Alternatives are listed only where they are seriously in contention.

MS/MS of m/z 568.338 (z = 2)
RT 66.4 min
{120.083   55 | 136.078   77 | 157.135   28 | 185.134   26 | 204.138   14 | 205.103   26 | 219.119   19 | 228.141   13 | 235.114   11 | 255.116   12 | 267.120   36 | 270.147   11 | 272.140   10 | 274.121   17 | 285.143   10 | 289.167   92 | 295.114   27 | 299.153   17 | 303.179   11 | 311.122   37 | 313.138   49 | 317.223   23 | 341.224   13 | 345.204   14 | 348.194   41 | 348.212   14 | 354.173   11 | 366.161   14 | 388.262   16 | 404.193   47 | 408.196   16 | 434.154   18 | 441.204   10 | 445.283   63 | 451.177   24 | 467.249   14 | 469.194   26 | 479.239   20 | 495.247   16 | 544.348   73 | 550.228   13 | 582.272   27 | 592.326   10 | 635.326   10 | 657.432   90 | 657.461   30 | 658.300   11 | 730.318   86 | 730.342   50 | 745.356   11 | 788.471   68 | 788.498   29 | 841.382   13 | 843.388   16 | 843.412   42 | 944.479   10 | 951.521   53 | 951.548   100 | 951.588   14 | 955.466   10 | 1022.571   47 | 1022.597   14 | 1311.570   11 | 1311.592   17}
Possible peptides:
1. IAYMIVGALGK (prob. 0.99)
PTMs: none | Formula: C53H90N12O13S | Monoisotopic mass: 1134.6471 Da | Measured neutral mass: 1134.661 Da | Order taken from the database: G10-K11
Peaks accounted for: 204.138 y(2); 317.223 y(3); 388.262 y(4); 445.283 y(5); 544.348 y(6); 657.432 y(7); 788.471 y(8); 951.521 y(9); 1022.571 y(10); 348.194 b(3); 479.239 b(4); 592.326 b(5); 157.135 a(2); 341.224 int(IVGA); 408.196 int(YMI); 136.078 Y immonium

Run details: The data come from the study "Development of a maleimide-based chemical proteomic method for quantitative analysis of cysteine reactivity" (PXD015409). Taxonomy: Chlamydomonas reinhardtii. Sample details: strain: CC-2895 6145c mt-; genotype: wild type; material: cells; medium: Tris-acetate-phosphate (TAP); time: mid-log phase; treatment: N-propargylmaleimide labelling. Enzyme used for proteolysis: trypsin. Instrument = TripleTOF 5600.